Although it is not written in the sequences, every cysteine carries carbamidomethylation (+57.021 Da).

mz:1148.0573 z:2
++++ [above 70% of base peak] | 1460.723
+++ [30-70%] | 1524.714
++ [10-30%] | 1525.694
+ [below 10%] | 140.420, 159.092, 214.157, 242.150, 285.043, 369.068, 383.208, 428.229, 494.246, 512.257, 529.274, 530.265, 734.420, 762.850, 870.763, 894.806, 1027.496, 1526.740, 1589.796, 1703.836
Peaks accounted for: 159.092 [Imm-W], 214.157 [a2], 242.150 [b2], 428.229 [b3], 512.257 [b4-NH3], 529.274 [b4], 734.420 [y6-CH4SO], 762.850 [y14++], 1027.496 [y8], 1524.714 [y14]
Top hit: QIWTLEPASGNANDSM(ox)IYLR
Assignment confidence: high, 90%
Modifications: oxidation on M16
Elemental formula: C100H155N27O33S
Calculated monoisotopic mass: 2294.1001 Da
Precursor error: -0.0 ppm
Matched intensity: 35%
Bond coverage: 5 of 19
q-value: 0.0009
Measured neutral mass: 2294.100 Da
Stretches of unproven order: Q1-I2, L5-E6, P7-A12, N13-R20

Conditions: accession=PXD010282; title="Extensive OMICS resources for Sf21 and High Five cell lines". The study's record names Spodoptera frugiperda and Trichoplusia ni. Sample conditions: strain: High Five; material: cells; extract: tryptic peptides, high pH reversed-phase prefractionated; method: MaxQuant Andromeda peak list, HCD FTMS. Protein cleavage by trypsin. The software merged each recognised isotope cluster into one peak at charge 1.